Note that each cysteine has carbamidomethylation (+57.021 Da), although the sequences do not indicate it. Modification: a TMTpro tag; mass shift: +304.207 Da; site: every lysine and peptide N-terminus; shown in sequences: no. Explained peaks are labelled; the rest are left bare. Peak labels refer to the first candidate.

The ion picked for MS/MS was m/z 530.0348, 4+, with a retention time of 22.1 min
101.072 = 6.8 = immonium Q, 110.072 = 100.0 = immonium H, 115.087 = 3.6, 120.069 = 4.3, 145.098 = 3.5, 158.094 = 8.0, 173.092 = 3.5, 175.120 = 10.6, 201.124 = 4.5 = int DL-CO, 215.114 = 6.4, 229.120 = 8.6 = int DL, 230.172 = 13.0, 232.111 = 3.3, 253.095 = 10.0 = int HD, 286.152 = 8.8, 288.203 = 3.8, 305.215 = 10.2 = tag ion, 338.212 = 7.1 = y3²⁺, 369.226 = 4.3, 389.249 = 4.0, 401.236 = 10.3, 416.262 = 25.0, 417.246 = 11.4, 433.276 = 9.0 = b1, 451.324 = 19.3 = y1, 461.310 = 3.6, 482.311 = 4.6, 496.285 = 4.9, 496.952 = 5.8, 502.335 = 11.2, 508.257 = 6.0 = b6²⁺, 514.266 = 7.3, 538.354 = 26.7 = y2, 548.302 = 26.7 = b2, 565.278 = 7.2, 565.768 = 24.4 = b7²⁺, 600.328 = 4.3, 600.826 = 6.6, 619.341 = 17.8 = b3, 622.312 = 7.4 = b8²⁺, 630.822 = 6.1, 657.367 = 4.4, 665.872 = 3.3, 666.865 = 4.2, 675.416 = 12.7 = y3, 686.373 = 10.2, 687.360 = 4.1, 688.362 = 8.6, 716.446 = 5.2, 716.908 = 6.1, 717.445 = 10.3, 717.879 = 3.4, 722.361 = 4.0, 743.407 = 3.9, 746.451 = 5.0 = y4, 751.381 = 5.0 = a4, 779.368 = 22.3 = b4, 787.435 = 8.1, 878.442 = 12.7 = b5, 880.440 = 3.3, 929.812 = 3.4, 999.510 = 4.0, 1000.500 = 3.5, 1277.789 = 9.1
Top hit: QDACVHDLQAHSK (99%)
Mods: only the fixed ones
Molecular formula: C77[13C]14H147N23[15N]4O28S
Calculated mass: 2116.0981 Da
Precursor mass error: +5.7 ppm
Share of listed intensity explained: 55%
Protein: F-box-like/WD repeat-containing protein TBL1X (Tbl1x, Q9QXE7)
Location: 393-405
Taxon: Mus musculus
Measured neutral mass: 2116.110 Da
Stretches of unproven order: none

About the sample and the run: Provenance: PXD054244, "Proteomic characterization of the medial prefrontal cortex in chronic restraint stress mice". Sample: Mus musculus. Recorded for this sample: material: medial prefrontal cortex. Digestion of the proteins employed trypsin. These spectra were measured on Orbitrap Fusion Lumos.